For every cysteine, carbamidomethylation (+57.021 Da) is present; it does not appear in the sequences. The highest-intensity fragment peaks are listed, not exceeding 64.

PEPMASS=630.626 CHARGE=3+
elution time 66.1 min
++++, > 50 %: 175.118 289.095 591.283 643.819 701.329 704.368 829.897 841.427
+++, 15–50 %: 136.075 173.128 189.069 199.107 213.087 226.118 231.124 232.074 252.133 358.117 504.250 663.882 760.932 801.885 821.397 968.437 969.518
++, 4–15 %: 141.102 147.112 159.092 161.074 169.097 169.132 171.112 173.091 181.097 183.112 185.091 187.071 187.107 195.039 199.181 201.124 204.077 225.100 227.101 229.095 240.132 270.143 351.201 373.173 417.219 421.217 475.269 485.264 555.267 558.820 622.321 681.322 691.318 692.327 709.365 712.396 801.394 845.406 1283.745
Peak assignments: y1+ = 175.12, y3+ = 417.22, y4+ = 504.25, y5+ = 591.28, y6+ = 704.37, y7+ = 841.43, y7++ = 421.22, y8+ = 969.52, y8++ = 485.26, y11++ = 643.82, y12++ = 701.33, y14++ = 801.39, y15++ = 829.90, b2+ = 232.07, b3+ = 289.10, y12-H2O++ = 692.33, b4-H2O+ = 358.12, a2+ = 204.08, int. MG-CO = 161.07, int. SL-CO = 173.13, int. SL-H2O = 183.11, int. DA = 187.07, int. MG = 189.07, int. SL = 201.12, int. GSLD = 373.17
First choice: (carb)-GMGSLDAMDKHLSSQNR
Chance of being right: 99%
PTMs: carbamylation on the N-terminus; Chemical formula: C74H124N26O28S2; Backbone bonds with an ion: 11 of 16; Taxon: Homo sapiens; Precursor neutral mass: 1888.856 Da

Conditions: The biological material was derived from Homo sapiens. Recorded for this sample: material: cultured cells; fraction: HILIC fraction 13. The proteins underwent trypsin digestion. Frag. method: HCD.